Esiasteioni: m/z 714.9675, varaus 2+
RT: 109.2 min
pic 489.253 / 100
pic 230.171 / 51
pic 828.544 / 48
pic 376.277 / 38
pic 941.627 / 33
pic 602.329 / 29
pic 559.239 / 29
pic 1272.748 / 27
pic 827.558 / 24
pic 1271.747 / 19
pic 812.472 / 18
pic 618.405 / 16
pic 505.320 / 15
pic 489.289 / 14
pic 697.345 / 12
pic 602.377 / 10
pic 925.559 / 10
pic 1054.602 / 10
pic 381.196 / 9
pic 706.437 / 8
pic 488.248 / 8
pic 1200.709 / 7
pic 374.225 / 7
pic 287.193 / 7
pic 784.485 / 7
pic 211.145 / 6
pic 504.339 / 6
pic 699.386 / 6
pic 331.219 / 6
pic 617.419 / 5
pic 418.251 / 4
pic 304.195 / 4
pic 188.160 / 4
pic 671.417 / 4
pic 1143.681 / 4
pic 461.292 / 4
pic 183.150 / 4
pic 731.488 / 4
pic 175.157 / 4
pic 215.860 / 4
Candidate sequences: {"[TMT6plex]-TSALPIIQK[TMT6plex]": "confident, 99%"}
Modifications: a TMT 6/10/11-plex tag on the N-terminus and a TMT 6/10/11-plex tag on K9
Formula: C60[13C]8H119N13[15N]2O17
Calculated monoisotopic mass: 1427.9117 Da
Share of listed intensity explained: 26%
Backbone bonds with an ion: 7 of 8
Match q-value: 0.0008
Protein match: Perilipin-2 (PLIN2, Q99541)
Position in protein: 63-71
Observed mass: 1427.920 Da
Termini: one end was not made by the enzyme
Order not fixed by the main ion series: P5-I6
Explained peaks:
pic 489.253 / 100 none
pic 230.171 / 51 whole tag
pic 828.544 / 48 none
pic 376.277 / 38 y(1)
pic 941.627 / 33 none
pic 602.329 / 29 none
pic 559.239 / 29 none
pic 1272.748 / 27 none
pic 827.558 / 24 y(5)
pic 1271.747 / 19 none
pic 812.472 / 18 none
pic 618.405 / 16 none
pic 505.320 / 15 none
pic 489.289 / 14 b(3)
pic 697.345 / 12 none
pic 602.377 / 10 b(4)
pic 925.559 / 10 none
pic 1054.602 / 10 none
pic 381.196 / 9 none
pic 706.437 / 8 none
pic 488.248 / 8 none
pic 1200.709 / 7 none
pic 374.225 / 7 none
pic 287.193 / 7 none
pic 784.485 / 7 none
pic 211.145 / 6 none
pic 504.339 / 6 y(2)
pic 699.386 / 6 none
pic 331.219 / 6 b(1)
pic 617.419 / 5 y(3)
pic 418.251 / 4 b(2)
pic 304.195 / 4 none
pic 188.160 / 4 none
pic 671.417 / 4 none
pic 1143.681 / 4 none
pic 461.292 / 4 a(3)
pic 183.150 / 4 none
pic 731.488 / 4 none
pic 175.157 / 4 none
pic 215.860 / 4 none

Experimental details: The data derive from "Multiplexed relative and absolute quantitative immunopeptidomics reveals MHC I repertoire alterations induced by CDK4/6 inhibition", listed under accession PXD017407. The sample comes from Homo sapiens. The study develops a quantitative immunopeptidomics platform that uses heavy isotope-coded peptide MHC standards and TMT multiplexing to measure MHC class I peptide repertoire changes. Melanoma cell lines were treated with the CDK4/6 inhibitor palbociclib (1 or 10 µM, 72 h) or DMSO, with three biological replicates per condition pooled into TMT 6-plex runs; interferon-gamma stimulation was also profiled. Experimental condition: strain: SK-MEL-28; material: cultured cells; extract: MHC class I immunoprecipitated peptides. The peptides come from proteins digested with trypsin. Instrument: Q Exactive HF (fragmentation by HCD).